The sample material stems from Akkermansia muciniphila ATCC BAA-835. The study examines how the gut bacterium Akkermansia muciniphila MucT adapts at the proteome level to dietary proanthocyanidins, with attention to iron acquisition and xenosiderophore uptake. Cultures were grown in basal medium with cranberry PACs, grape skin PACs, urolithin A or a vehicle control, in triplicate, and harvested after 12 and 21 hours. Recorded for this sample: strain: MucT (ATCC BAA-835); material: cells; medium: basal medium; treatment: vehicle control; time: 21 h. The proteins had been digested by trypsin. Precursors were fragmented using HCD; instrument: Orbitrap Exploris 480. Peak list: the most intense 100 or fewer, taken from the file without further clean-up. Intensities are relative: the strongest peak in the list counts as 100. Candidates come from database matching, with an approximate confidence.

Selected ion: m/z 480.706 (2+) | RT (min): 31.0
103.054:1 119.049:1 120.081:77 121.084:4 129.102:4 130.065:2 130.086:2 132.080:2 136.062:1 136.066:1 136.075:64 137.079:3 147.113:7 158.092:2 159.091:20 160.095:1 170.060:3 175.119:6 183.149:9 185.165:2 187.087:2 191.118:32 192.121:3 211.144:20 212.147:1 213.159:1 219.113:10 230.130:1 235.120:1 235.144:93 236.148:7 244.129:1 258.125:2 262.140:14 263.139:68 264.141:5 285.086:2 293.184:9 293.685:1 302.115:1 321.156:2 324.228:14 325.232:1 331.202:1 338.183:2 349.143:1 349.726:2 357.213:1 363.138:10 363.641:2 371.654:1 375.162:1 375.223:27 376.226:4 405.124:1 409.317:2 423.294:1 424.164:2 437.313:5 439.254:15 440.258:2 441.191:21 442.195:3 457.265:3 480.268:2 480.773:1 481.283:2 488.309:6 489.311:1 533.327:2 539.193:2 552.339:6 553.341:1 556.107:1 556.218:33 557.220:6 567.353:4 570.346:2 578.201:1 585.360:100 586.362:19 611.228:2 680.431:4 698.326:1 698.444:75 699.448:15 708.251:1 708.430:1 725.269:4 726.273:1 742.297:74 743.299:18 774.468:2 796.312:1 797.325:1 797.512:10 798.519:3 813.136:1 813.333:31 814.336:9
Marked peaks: imm. F (120.08), imm. F M+1 (121.08), imm. Y (136.08), imm. Y M+1 (137.08), y1-NH3 (158.09), imm. W (159.09), imm. W M+1 (160.10), y1 (175.12), a2 (191.12), a2 M+1 (192.12), b2 (219.11), int AW-CO (230.13), int AW (258.13), int WD (302.12), y2-NH3 (321.16), y2 (338.18), y5-NH3²⁺ (363.14), y5-NH3²⁺ M+1 (363.64), y5²⁺ (371.65), int WDC (405.12), y3-NH3 (424.16), y3 (441.19), y3 M+1 (442.20), y4-NH3 (539.19), y4 (556.22), y4 M+1 (557.22), y5-NH3 (725.27), y5-NH3 M+1 (726.27), y5 (742.30), y5 M+1 (743.30), y6-NH3 (796.31), y6 (813.33), y6 M+1 (814.34)
Interpretation: FAWDCYR
Est. probability: 99%
Alternative assignments: none found
Share of listed intensity explained: 43%
Bond coverage: 6 of 6
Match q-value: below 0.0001
Species: Akkermansia muciniphila
Measured neutral mass: 959.397 Da
Order not shown by the fragments: none
Looks chimeric with: YVIPIIDK/2 at m/z 480.79, with y1 (147.11), y2 (262.14), b2 (263.14), y3 (375.22), y4 (488.31), y5 (585.36), b5 (586.36), y6 (698.44), b6 (699.45), y7 (797.51)